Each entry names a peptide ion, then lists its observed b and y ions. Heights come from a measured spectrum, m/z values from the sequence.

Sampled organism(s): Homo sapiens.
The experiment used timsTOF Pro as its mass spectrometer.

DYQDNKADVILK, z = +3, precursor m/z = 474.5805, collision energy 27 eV
279.0975  40 = b2
373.2809  23 = y3
393.7578  90 = y7^2
407.1561  28 = b3
450.7793  100 = y8^2
472.3493  33 = y4
508.2928  68 = y9^2
522.1830  39 = b4
572.3220  90 = y10^2
587.3763  17 = y5
653.8537  18 = y11^2
658.4134  16 = y6
786.5084  25 = y7
900.5513  5 = y8
950.3850  27 = b8
1049.4535  30 = b9

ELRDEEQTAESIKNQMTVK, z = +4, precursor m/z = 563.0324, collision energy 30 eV
243.1339  10 = b2
246.1812  32 = y2
347.2289  45 = y3
386.6772  52 = b6^2
399.2350  26 = b3
424.7366  65 = y7^2
450.7065  79 = b7^2
478.2694  57 = y4
481.2786  64 = y8^2
501.2303  65 = b8^2
514.2620  45 = b4
524.7946  23 = y9^2
589.3159  73 = y10^2
601.2702  24 = b10^2
606.3279  50 = y5
624.8345  92 = y11^2
643.3046  59 = b5
644.7862  44 = b11^2
675.3583  50 = y12^2
720.3709  100 = y6
739.3876  76 = y13^2
765.3757  38 = b13^2
772.3472  56 = b6
848.4658  44 = y7
900.4058  9 = b7
961.5499  25 = y8
1001.4534  22 = b8
1002.4706  22 = b17^2
1048.5819  35 = y9
1072.4906  17 = b9

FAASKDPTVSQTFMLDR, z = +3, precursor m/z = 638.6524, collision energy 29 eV
403.2299  77 = y3
409.7058  100 = b8^2
534.2704  92 = y4
620.3038  85 = b6
681.3389  98 = y5
782.3865  34 = y6
848.4222  36 = y15^2
917.4727  30 = b9
997.4772  26 = y8

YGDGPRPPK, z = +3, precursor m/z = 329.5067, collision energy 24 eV
326.2005  69 = y6^2
341.2183  52 = y3
412.2247  100 = y8^2
497.3195  43 = y4
594.3722  48 = y5
651.3937  44 = y6

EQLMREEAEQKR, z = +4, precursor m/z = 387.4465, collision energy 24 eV
303.2139  68 = y2
316.1797  100 = y5^2
431.2725  87 = y3
494.2318  52 = b8^2
560.3151  42 = y4
588.7932  50 = y9^2
631.3522  36 = y5
645.3351  66 = y10^2
760.3948  15 = y6
889.4374  35 = y7

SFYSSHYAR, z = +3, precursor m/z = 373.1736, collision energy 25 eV
246.1561  30 = y2
273.6428  100 = y4^2
317.1588  51 = y5^2
355.1506  33 = b6^2
360.6748  43 = y6^2
398.1711  12 = b3
409.2194  61 = y3
442.2065  21 = y7^2
546.2783  49 = y4
633.3104  47 = y5
720.3423  99 = y6
883.4057  15 = y7